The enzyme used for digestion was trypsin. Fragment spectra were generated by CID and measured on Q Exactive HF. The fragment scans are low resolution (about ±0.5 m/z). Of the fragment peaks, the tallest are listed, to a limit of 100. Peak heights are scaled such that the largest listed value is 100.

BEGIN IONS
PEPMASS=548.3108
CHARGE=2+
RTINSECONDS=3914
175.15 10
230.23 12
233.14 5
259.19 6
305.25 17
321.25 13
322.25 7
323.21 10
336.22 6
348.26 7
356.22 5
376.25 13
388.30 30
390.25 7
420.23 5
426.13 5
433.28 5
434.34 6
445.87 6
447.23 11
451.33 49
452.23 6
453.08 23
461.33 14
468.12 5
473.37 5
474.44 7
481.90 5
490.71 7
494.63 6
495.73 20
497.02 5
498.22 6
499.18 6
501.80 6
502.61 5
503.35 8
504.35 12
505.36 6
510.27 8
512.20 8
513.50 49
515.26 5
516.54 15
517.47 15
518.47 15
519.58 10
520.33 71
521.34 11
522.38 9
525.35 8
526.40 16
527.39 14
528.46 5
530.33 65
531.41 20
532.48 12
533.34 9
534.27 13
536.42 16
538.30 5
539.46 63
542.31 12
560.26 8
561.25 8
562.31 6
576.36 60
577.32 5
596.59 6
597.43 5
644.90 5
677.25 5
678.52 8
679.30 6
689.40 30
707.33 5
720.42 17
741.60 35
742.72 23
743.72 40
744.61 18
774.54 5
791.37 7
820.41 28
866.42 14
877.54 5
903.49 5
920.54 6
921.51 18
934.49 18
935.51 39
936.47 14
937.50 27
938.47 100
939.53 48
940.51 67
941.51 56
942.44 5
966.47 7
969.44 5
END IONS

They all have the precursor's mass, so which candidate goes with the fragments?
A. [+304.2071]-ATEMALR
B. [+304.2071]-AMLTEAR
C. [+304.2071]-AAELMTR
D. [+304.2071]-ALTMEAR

Best fit: C

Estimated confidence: almost certain, 98%
Annotation:
175.15 y1+
259.19 y2-NH3+
348.26 a1+
376.25 b1+
390.25 y3-NH3+
447.23 b2+
520.33 y4+
521.34 y4+ 13C
539.46 p-H2O++
576.36 b3+
577.32 b3+ 13C
689.40 b4+
720.42 y6+
820.41 b5+
903.49 b6-H2O+
921.51 b6+